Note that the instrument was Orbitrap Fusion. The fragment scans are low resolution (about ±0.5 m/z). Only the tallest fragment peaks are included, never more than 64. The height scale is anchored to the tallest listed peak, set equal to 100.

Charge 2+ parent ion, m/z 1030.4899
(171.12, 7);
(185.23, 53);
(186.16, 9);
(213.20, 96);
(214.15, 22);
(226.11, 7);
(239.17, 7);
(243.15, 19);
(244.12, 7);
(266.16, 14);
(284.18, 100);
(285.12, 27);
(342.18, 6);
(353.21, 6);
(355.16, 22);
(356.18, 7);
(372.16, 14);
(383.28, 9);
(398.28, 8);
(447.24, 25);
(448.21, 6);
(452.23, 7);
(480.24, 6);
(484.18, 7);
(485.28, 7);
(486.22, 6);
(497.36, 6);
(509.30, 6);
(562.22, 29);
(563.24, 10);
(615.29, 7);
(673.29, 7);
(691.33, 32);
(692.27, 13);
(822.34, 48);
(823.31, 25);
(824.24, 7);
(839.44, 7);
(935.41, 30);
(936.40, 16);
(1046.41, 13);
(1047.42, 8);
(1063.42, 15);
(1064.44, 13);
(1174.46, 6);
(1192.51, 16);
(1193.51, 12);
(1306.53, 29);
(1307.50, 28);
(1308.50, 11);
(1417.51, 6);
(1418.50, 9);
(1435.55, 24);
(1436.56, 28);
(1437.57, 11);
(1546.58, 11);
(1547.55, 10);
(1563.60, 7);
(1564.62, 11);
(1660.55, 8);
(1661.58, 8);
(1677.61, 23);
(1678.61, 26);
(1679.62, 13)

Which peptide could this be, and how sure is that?
VLAVNQENEQLMEDYEK(+8.01) (0.99)

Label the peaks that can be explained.
- 447.24: y3
- 562.22: y4
- 691.33: y5
- 822.34: y6
- 935.41: y7
- 1063.42: y8
- 1192.51: y9
- 1306.53: y10
- 1435.55: y11
- 1563.60: y12
- 1677.61: y13
- 839.44: y13 2+
- 213.20: b2
- 383.28: b4
- 497.36: b5
- 673.29: y5-H2O
- 1046.41: y8-NH3
- 1174.46: y9-H2O
- 1417.51: y11-H2O
- 1418.50: y11-NH3
- 1546.58: y12-NH3
- 480.24: b5-NH3
- 185.23: a2
- 355.16: a4
- 266.16: b3-H2O or y2-H2O
- 284.18: y2 or b3
- 448.21: y3 iso1
- 563.24: y4 iso1
- 692.27: y5 iso1
- 823.31: y6 iso1
- 936.40: y7 iso1
- 1047.42: y8-NH3 iso1
- 1064.44: y8 iso1
- 1193.51: y9 iso1
- 1307.50: y10 iso1
- 1547.55: y12-NH3 iso1
- 1678.61: y13 iso1

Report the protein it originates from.
Alpha-actinin-1 (ACTN1, P12814), residues 265 to 281.

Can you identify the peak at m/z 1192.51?
Peak m/z 1192.51 -> y9: the last 9 residues (EQLMEDYEK), charge 1+.

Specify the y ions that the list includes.
y3, y4, y5, y6, y7, y8, y9, y10, y11, y12 and y13.

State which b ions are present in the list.
b2, b4 and b5.